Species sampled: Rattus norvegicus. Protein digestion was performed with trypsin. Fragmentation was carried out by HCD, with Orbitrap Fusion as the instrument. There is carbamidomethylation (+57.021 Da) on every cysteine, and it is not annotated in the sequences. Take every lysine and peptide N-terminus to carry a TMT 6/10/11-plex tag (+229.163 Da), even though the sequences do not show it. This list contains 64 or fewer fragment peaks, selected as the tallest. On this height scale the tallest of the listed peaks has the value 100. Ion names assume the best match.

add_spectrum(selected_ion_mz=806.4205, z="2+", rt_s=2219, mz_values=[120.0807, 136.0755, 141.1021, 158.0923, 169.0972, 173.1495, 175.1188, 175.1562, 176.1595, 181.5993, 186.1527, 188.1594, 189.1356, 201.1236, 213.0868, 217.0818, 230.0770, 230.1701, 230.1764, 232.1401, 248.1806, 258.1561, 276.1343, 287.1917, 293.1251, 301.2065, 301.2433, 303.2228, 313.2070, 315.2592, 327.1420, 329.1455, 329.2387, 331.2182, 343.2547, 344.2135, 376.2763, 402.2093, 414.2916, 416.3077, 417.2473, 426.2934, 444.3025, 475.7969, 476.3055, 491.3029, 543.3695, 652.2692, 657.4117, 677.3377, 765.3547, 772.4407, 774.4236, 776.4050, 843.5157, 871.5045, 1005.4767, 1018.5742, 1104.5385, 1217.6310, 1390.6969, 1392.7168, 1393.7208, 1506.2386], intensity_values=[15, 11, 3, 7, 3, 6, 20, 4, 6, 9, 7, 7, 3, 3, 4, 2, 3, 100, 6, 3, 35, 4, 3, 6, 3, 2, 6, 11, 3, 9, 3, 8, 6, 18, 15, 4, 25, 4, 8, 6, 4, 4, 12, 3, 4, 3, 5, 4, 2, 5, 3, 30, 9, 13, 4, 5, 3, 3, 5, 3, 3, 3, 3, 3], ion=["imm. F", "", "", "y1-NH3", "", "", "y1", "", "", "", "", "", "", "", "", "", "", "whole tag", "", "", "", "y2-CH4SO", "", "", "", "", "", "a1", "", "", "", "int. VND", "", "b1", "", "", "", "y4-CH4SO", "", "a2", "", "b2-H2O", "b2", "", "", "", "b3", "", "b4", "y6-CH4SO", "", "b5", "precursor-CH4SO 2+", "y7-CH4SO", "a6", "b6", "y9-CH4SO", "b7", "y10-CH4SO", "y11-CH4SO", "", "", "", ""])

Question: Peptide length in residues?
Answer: Number of residues: 12.

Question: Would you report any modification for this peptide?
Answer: Yes, record oxidation on M11.

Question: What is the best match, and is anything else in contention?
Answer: TIVNDVFQGSM(+15.99)R, secure

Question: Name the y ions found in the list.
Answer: y1.

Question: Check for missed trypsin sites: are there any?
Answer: No missed cleavages.

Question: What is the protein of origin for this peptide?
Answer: Ubiquitin carboxyl-terminal hydrolase 39 (Usp39, A6IAA2), residues 342 to 353.